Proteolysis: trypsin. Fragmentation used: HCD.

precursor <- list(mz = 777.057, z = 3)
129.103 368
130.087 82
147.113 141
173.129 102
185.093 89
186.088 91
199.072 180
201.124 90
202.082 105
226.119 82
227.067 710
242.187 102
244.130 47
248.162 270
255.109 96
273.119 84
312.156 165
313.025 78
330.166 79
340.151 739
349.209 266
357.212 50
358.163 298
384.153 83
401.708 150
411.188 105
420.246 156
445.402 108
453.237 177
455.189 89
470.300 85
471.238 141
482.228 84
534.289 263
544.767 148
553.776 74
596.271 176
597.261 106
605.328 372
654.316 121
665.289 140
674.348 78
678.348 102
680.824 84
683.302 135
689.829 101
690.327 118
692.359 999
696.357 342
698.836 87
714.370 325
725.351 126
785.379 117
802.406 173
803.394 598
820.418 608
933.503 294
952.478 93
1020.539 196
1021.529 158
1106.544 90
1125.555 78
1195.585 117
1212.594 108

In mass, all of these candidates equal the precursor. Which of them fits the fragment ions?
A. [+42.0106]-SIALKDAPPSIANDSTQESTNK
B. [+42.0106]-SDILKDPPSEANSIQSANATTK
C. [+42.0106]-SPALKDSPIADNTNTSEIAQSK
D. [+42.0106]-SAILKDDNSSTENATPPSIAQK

Select B ([+42.0106]-SDILKDPPSEANSIQSANATTK).

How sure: very strong, 99%
Interpreted peaks:
129.103 y1-H2O
130.087 y1-NH3
147.113 y1
173.129 int SI-CO
185.093 int PS
186.088 int AN
201.124 int SI
202.082 int NS
227.067 b2-H2O
242.187 int LK
244.130 int KD
248.162 y2
255.109 int ANS-H2O
273.119 int ANS
330.166 a3
340.151 b3-H2O
349.209 y3
357.212 int LKD
358.163 b3
401.708 y8-H2O^2
411.188 int PPSE
420.246 y4
453.237 b4-H2O
470.300 int DILK
482.228 int PPSEA
534.289 y5
553.776 b10-H2O^2
596.271 int PPSEAN
605.328 y6
674.348 y7-H2O
689.829 b13-H2O^2
690.327 b13-NH3^2
692.359 y7
696.357 b6-H2O
698.836 b13^2
714.370 b6
802.406 y8-H2O
803.394 y8-NH3
820.418 y8
933.503 y9
1020.539 y10
1106.544 b10-H2O
1195.585 b11